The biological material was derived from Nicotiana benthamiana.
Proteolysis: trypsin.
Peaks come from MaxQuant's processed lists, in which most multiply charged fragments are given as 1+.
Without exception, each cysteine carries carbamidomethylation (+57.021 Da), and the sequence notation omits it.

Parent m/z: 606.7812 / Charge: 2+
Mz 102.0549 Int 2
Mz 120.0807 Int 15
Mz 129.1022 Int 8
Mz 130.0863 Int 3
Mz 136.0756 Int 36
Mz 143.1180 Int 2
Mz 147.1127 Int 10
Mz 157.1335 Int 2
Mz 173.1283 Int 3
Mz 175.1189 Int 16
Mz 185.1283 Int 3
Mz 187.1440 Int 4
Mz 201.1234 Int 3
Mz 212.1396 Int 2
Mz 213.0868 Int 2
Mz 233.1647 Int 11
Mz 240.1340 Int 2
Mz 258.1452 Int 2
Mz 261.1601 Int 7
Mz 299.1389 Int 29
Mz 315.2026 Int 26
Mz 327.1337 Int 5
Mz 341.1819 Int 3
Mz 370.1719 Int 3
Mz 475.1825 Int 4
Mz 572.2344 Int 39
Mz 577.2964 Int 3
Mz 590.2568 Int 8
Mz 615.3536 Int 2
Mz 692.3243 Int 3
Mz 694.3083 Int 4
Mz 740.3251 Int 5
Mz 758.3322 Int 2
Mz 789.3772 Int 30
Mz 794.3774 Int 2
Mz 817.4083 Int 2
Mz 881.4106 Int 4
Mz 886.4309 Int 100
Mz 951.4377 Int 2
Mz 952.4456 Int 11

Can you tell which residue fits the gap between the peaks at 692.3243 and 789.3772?
The two peaks differ by 97.0529; this matches proline (P), residue mass 97.0528.

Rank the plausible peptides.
{"YYPPDFDPAK": 0.99}

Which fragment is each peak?
120.0807  Imm-F
129.1022  y1-H2O
130.0863  y1-NH3
136.0756  Imm-Y
147.1127  y1
201.1234  y2-NH3
213.0868  PD internal
299.1389  a2
315.2026  y3
327.1337  b2
475.1825  PDFD internal
572.2344  PPDFD internal
577.2964  y5
692.3243  y6
789.3772  y7
886.4309  y8

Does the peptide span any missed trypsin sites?
No site was missed.